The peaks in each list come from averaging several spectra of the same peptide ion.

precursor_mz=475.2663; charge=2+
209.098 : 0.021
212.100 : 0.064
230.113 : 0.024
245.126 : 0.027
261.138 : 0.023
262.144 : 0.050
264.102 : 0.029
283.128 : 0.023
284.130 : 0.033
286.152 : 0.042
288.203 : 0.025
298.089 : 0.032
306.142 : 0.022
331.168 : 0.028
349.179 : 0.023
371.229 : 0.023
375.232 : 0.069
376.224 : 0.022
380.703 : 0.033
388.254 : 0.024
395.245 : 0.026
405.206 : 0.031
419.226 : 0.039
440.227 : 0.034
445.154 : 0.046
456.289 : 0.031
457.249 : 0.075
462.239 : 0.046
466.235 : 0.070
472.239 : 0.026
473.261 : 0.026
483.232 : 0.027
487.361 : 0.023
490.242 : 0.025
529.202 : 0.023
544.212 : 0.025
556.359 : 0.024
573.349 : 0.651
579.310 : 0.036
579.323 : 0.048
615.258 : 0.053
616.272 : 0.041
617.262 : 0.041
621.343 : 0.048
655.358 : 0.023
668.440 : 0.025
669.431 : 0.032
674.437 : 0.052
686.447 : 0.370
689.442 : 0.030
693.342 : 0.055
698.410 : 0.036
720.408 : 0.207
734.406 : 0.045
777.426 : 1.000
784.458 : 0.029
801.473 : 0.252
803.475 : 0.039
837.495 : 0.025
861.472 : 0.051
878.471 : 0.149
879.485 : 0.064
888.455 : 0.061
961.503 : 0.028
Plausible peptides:
1. ATGFVWLR [0.99]
PTMs: none | Molecular formula: C46H68N12O10 | Theoretical neutral mass: 948.5181 Da | Intensity explained: 52%
Assignments:
- b3-H2O+, 212.100
- b3+, 230.113
- internal VW, 286.152
- y2+, 288.203
- internal TGF, 306.142
- y6-NH3++, 380.703
- internal TGFV, 405.206
- y3-NH3+, 457.249
- internal GFVW, 490.242
- y4+, 573.349
- y5+, 720.408
- y6+, 777.426
- y7-NH3+, 861.472
- y7+, 878.471
- y7+ iso1, 879.485

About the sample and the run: Derived from Zea mays. These are CID spectra.